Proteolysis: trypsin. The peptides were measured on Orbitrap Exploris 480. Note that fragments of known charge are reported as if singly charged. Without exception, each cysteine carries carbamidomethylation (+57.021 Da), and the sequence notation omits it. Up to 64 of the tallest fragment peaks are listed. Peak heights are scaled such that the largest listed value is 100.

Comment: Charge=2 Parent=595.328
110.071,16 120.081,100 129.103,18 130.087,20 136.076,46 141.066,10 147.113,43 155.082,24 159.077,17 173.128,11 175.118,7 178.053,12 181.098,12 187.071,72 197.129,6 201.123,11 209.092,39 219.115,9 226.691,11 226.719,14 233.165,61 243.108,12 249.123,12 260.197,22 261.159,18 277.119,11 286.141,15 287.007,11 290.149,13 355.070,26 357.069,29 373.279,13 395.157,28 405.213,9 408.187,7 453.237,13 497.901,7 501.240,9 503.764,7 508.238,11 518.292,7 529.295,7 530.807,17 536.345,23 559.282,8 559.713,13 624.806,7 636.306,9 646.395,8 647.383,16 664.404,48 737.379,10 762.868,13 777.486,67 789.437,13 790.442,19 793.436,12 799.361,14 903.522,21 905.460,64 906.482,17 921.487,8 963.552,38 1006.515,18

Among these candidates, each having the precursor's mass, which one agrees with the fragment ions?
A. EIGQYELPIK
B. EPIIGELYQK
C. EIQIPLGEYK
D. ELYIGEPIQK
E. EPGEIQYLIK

Candidate E: EPGEIQYLIK. How many b and y ions match? 3 for A, 4 for B, 2 for C, 2 for D and 8 for E.

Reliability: 99%
Peak annotations: 147.113 -> y1, 260.197 -> y2, 373.279 -> y3, 536.345 -> y4, 664.404 -> y5, 777.486 -> y6, 963.552 -> y8, 530.807 -> y9 2+, 129.103 -> y1-H2O, 130.087 -> y1-NH3, 647.383 -> y5-NH3, 209.092 -> b2-H2O, 395.157 -> b4-H2O, 508.238 -> b5-H2O, 636.306 -> b6-H2O, 799.361 -> b7-H2O, 405.213 -> internal IQY, 136.076 -> Imm-Y